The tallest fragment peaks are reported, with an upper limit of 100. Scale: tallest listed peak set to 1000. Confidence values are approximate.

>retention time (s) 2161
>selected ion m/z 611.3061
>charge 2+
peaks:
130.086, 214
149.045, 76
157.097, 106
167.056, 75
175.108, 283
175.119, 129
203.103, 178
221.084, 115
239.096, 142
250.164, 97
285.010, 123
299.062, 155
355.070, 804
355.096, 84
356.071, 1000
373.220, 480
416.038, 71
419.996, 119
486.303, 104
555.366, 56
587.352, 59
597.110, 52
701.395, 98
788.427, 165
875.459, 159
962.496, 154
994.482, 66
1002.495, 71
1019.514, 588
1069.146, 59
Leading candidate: TTGSSSNTIPTR
Reliability: 99%
Close rivals: none found
Elemental formula: C48H84N16O21 | Theoretical neutral mass: 1220.5997 Da | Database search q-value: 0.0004 | Organism: Homo sapiens | Neutral mass: 1220.598 Da | Termini: one end was not made by the enzyme | Stretches of unproven order: P10-T11
Matched peaks: 1019.514 = y10, 373.220 = y3, 175.108 = a2, 203.103 = b2, 788.427 = y7, 875.459 = y8, 962.496 = y9, 175.119 = y1, 486.303 = y4, 701.395 = y6, 1002.495 = y10-NH3, 587.352 = y5

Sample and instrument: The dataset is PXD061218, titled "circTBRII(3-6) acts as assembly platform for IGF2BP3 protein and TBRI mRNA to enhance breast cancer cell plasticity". Material from Homo sapiens was analysed. Experimental condition: strain: MDA-MB-231; material: cell lysate; extract: RNA pull-down with biotinylated antisense probe, on-bead tryptic digest. The peptides come from proteins digested with trypsin. The fragmentation method was HCD, and the measurements were made on Orbitrap Exploris 480.